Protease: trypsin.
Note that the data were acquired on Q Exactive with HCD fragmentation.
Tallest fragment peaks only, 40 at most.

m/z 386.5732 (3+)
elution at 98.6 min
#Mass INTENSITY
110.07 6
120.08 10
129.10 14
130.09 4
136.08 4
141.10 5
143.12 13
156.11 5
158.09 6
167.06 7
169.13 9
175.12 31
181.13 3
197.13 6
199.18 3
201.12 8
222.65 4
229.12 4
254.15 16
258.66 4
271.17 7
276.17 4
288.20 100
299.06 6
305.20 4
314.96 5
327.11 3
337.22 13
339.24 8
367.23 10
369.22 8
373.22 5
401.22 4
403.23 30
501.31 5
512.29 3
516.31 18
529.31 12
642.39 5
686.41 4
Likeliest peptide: KFPVGIIDLR (99%)
Calculated monoisotopic mass: 1156.6968 Da | Share of listed intensity explained: 72% | Bonds covered: 8 of 9 | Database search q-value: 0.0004 | Neutral mass: 1156.698 Da | Order taken from the database: K1-F2
Annotated peaks: immonium F 120.08; y1-NH3 158.09; internal PV-CO 169.13; y1 175.12; internal PV 197.13; internal ID-CO 201.12; internal ID 229.12; internal PVG 254.15; y4²⁺ 258.66; y2-NH3 271.17; b2 276.17; y2 288.20; internal PVGI 367.23; b3 373.22; internal FPVG 401.22; y3 403.23; a5 501.31; b5-NH3 512.29; y4 516.31; b5 529.31; b6 642.39; y6 686.41